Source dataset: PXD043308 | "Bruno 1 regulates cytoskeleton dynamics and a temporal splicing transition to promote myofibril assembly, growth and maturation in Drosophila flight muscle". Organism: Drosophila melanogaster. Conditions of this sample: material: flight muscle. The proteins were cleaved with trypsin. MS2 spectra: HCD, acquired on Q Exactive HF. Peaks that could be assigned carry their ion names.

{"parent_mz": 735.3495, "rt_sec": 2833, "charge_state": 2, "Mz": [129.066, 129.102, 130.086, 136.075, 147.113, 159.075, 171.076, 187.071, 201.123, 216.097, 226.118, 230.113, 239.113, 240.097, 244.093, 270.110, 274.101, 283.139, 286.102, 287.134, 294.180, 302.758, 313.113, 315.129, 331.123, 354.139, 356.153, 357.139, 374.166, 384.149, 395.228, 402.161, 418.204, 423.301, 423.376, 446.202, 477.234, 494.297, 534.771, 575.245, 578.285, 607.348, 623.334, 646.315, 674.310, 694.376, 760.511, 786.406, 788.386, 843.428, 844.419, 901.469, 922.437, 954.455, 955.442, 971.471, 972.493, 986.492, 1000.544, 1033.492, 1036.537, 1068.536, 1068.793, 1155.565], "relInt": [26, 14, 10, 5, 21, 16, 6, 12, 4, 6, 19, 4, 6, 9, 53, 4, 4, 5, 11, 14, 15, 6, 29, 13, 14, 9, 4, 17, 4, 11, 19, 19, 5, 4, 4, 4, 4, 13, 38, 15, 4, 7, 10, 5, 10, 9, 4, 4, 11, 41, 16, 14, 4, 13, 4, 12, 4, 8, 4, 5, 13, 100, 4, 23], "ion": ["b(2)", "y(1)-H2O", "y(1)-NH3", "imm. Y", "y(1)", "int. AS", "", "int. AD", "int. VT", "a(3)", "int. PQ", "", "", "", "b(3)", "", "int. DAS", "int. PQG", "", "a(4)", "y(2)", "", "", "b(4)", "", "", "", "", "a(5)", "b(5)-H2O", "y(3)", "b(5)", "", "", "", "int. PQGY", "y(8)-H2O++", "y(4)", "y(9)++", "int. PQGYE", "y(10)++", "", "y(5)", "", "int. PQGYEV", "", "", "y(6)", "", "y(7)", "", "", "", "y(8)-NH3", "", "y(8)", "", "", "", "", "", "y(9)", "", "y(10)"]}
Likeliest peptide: GADASPQGYEVTFK
Chance of being right: 0.99
Elemental formula: C65H96N16O23 | Calculated monoisotopic mass: 1468.6834 Da | Precursor error: +0.7 ppm | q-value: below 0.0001 | Species: Drosophila melanogaster | Order not shown by the fragments: G1-A2